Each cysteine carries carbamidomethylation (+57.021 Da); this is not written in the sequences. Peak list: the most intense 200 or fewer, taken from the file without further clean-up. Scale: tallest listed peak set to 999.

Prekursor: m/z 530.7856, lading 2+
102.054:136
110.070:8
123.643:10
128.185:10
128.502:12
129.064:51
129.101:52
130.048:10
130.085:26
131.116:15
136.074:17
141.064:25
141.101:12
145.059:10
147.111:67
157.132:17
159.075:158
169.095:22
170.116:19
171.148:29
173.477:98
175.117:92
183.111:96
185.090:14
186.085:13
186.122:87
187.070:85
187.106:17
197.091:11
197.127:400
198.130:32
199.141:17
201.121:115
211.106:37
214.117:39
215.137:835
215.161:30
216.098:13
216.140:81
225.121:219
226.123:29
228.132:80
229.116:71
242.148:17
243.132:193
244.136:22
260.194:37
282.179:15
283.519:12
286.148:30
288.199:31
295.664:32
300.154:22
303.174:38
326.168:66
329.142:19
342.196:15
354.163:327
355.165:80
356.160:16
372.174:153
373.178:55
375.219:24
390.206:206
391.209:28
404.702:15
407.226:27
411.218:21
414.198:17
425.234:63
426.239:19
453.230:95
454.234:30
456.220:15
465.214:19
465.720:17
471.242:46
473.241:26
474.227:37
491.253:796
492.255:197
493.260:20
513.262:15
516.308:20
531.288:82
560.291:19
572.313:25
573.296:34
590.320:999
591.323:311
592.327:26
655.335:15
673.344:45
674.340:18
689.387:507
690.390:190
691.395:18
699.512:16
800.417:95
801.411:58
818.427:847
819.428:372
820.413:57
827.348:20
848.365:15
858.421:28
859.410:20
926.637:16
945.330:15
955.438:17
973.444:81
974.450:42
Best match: EIEVVTSQR
Assignment confidence: 99%
Mass error: +0.6 ppm | Matched intensity: 75% | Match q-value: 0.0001
Annotation: 102.05 (a1), 171.15 (VV-CO internal), 175.12 (y1), 183.11 (VT-H2O internal), 199.14 (VV internal), 201.12 (VT internal), 211.11 (EV-H2O internal), 215.14 (a2), 216.10 (SQ internal), 216.14 (a2 13C), 225.12 (b2-H2O), 226.12 (b2-H2O 13C), 229.12 (EV internal), 243.13 (b2), 244.14 (b2 13C), 286.15 (y2-NH3), 295.66 (y5^2), 303.17 (y2), 342.20 (IEV internal), 354.16 (b3-H2O), 355.17 (b3-H2O 13C), 372.17 (b3), 373.18 (b3 13C), 390.21 (y3), 391.21 (y3 13C), 453.23 (b4-H2O), 454.23 (b4-H2O 13C), 471.24 (b4), 473.24 (y4-H2O), 474.23 (y4-NH3), 491.25 (y4), 492.26 (y4 13C), 493.26 (y4 13C2), 572.31 (y5-H2O), 573.30 (y5-NH3), 590.32 (y5), 591.32 (y5 13C), 592.33 (y5 13C2), 689.39 (y6), 690.39 (y6 13C), 691.40 (y6 13C2), 800.42 (y7-H2O), 818.43 (y7), 819.43 (y7 13C)

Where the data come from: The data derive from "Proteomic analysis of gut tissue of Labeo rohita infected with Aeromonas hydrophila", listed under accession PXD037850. This sample is of Labeo rohita origin. Recorded for this sample: material: intestine tissue; treatment: vehicle (PBS injection); time: 48 hours post infection. The digest was prepared with trypsin. The mass spectrometer used was Orbitrap Fusion, with HCD as the fragmentation method.